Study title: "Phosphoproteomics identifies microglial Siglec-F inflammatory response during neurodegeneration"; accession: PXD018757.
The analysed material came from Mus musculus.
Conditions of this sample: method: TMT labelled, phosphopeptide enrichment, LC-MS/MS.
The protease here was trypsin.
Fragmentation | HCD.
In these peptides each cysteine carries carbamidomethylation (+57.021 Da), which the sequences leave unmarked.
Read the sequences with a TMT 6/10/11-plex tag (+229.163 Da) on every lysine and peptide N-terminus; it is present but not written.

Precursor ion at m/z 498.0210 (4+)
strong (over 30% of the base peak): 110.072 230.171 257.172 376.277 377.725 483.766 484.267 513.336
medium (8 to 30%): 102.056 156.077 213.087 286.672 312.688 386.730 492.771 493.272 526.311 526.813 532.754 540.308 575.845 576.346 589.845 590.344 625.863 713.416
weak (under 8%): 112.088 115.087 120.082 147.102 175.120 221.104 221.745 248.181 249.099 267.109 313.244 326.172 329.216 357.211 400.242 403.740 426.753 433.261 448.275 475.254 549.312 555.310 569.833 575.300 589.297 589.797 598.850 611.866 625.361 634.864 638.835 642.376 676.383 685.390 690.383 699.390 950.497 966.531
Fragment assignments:
mz,ion
102.056,imm(E)
110.072,imm(H)
112.088,imm(R-NH3)
213.087,internal-PD
230.171,cleaved tag
249.099,internal-EH-H2O
257.172,y2++
267.109,internal-EH
286.672,b3++
312.688,y3-H2O++
326.172,internal-PDI
357.211,y4++
376.277,y1
377.725,b5-H3PO4++
483.766,b7-H3PO4++
484.267,b7-H3PO4++ M+1
513.336,y2
532.754,b7++
540.308,b8-H3PO4++
555.310,b3-NH3
589.297,b8++
589.845,b9-H3PO4++
638.835,b9++
642.376,y3
713.416,y4
966.531,b7-H3PO4
Best hit: EGRLS[Phospho]PDIVAEHK
Assignment confidence: high, 99%
Also possible: none
Modifications: phosphorylation on S5 | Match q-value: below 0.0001 | Taxon: Mus musculus | Stretches of unproven order: E1-R3, L4-D7